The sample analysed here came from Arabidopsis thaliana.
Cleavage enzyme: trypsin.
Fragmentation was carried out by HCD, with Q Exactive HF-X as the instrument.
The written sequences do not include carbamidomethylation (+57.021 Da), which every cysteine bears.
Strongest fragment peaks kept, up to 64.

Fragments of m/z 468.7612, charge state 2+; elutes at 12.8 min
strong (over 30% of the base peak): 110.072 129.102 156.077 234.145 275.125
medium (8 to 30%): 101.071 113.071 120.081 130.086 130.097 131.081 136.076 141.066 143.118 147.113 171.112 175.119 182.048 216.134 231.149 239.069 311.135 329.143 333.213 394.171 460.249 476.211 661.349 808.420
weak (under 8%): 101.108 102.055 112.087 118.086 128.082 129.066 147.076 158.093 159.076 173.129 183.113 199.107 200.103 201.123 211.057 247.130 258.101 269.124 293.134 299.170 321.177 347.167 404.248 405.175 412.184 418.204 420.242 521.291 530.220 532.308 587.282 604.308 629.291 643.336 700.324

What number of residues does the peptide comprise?
It has 8 residues.

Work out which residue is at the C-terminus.
Residue: lysine (K).

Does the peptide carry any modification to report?
No.

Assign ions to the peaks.
mz,ion
101.071,imm Q
101.108,a_1+
102.055,imm E
120.081,imm F
129.102,y_1-H2O+
130.086,y_1-NH3+
147.113,y_1+
216.134,y_2-H2O+
234.145,y_2+
299.170,int(QAV)
311.135,int(EQA-H2O)
329.143,int(EQA)
333.213,y_3+
404.248,y_4+
405.175,int(FEQ)
460.249,prec-NH3++
476.211,int(FEQA)
532.308,y_5+
587.282,b_5-NH3+
604.308,b_5+
643.336,y_6-H2O+
661.349,y_6+
808.420,y_7+

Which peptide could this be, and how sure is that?
KFEQAVSK
Posterior probability: 99%
Alternatives: -